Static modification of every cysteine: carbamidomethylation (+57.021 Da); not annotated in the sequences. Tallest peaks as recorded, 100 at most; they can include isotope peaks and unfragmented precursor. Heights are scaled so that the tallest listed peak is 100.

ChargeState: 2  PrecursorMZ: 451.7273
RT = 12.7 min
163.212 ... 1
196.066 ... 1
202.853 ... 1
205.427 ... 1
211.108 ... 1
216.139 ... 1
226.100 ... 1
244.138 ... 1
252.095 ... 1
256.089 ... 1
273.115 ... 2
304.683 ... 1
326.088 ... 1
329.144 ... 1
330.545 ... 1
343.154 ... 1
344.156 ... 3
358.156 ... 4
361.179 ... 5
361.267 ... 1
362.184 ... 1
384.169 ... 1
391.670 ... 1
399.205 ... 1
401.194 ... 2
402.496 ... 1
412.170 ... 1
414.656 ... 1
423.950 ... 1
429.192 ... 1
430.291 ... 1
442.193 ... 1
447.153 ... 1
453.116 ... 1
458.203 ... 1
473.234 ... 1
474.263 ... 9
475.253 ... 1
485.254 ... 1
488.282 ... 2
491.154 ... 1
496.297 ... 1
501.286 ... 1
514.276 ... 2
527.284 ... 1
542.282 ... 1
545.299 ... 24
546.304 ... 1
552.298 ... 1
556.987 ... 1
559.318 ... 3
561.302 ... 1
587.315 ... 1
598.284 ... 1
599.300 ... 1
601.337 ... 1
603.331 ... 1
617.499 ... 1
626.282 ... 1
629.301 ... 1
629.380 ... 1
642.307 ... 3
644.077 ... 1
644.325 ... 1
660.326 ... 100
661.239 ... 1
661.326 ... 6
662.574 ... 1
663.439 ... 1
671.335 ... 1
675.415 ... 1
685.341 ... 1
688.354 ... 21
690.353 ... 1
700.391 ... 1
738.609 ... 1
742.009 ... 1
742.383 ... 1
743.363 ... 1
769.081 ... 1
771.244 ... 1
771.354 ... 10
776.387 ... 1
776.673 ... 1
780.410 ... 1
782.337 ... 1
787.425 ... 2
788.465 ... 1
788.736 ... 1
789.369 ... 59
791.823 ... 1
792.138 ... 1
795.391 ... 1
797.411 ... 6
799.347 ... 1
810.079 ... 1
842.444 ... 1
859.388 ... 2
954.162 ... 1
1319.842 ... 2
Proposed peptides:
  LEDAIADR (prob. 0.99)
Modified residues: none
Chemical formula: C37H63N11O15
Monoisotopic mass: 901.4505 Da
Precursor error: -11.6 ppm
Intensity explained: 73%
Cleavages seen: 5 of 7
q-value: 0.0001
From protein: C2H2-type domain-containing protein (PDIGIT_LOCUS2462, A0A9W4U4V5)
Protein's organism: Periconia digitata
Precursor neutral mass: 901.440 Da
Labelled peaks: 273.115 y2-NH3, 344.156 y3-NH3, 358.156 b3, 361.179 y3, 362.184 y3 13C, 429.192 b4, 474.263 y4, 527.284 y5-H2O, 542.282 b5, 545.299 y5, 546.304 y5 13C, 642.307 y6-H2O, 660.326 y6, 661.326 y6 13C, 771.354 y7-H2O, 789.369 y7

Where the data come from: Organism of origin: Periconia digitata. Recorded for this sample: strain: Y3 (CNCM I-4278); material: mycelium. Digestion: trypsin. MS instrument: timsTOF Pro.